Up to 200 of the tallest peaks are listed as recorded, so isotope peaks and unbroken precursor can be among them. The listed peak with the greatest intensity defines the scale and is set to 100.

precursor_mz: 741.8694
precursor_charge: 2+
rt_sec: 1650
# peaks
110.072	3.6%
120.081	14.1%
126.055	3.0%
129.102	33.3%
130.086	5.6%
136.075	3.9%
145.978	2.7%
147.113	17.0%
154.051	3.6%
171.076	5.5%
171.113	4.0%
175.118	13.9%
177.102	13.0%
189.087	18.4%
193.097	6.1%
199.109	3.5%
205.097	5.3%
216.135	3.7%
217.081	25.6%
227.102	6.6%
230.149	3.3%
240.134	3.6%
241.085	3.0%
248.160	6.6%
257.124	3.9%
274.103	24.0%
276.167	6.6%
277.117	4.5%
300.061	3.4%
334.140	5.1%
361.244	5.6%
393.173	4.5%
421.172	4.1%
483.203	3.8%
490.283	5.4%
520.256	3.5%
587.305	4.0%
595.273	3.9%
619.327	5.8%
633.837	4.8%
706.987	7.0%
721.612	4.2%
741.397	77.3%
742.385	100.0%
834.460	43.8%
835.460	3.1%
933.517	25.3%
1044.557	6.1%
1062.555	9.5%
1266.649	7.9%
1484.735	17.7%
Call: SEGFEVSKEELTK
Confidence: 99%
Formula: C64H103N15O25; Monoisotopic mass: 1481.7250 Da; Explained intensity: 51%; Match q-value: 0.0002; Measured neutral mass: 1481.724 Da; Order not shown by the fragments: S1-E2, S7-K8
Matched peaks:
* 834.460 = y7
* 129.102 = y1-H2O
* 217.081 = b2
* 933.517 = y8
* 274.103 = b3
* 189.087 = a2
* 147.113 = y1
* 120.081 = F immonium
* 177.102 = int(GF-CO)
* 1062.555 = y9
* 1266.649 = y11
* 248.160 = y2
* 1044.557 = y9-H2O
* 619.327 = y5
* 361.244 = y3
* 130.086 = y1-NH3
* 490.283 = y4
* 205.097 = int(GF)
* 334.140 = int(EGF)
* 633.837 = y11 2+
* 393.173 = a4
* 277.117 = int(FE)
* 421.172 = b4
* 216.135 = int(SK)
* 230.149 = y2-H2O
* 835.460 = y7 13C

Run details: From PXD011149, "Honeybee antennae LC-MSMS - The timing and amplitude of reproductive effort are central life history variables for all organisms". Organism(s): Apis mellifera. The study asks why honey bees selected for royal jelly production raise far more queens, focusing on sensory differences in nurse bees. Antennal proteomes of nurse bees from unselected Italian bees and royal jelly bees (3 colonies each) were compared by label-free quantification. Protease: trypsin. MS used: Q Exactive.